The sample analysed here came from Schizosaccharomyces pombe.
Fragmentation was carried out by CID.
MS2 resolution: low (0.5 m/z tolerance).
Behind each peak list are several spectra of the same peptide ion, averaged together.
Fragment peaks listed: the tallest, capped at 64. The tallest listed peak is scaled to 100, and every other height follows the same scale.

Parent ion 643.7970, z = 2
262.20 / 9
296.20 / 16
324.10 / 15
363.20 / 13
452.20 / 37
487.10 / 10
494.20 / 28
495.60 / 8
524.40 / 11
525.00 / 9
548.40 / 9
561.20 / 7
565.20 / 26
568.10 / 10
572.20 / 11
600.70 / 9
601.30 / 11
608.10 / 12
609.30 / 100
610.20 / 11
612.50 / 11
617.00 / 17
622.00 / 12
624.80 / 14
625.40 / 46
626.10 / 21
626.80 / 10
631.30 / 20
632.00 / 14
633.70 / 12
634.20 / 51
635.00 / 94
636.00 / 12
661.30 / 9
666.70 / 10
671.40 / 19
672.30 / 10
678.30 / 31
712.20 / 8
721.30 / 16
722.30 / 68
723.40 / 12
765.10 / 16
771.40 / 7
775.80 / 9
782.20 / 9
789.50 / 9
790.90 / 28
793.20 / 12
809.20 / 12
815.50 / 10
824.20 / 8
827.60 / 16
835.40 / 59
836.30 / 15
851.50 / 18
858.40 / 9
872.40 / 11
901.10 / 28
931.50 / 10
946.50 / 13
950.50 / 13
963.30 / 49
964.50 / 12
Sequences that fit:
1. C[Carbamidomethyl]YQLLDMTSR [0.99]
Mods: carbamidomethylation on C1
Monoisotopic mass: 1285.5795 Da
Explained intensity: 46%
Protein match: Squalene synthase (erg9, P36596)
Peak annotations: 609.30 -> y5 | 635.00 -> parent-H2O++ | 722.30 -> y6 | 835.40 -> y7 | 963.30 -> y8 | 452.20 -> b3 | 678.30 -> b5 | 494.20 -> y4 | 565.20 -> b4 | 324.10 -> b2 | 836.30 -> y7 isotope | 363.20 -> y3 | 723.40 -> y6 isotope | 610.20 -> y5 isotope | 661.30 -> b5-NH3 | 262.20 -> y2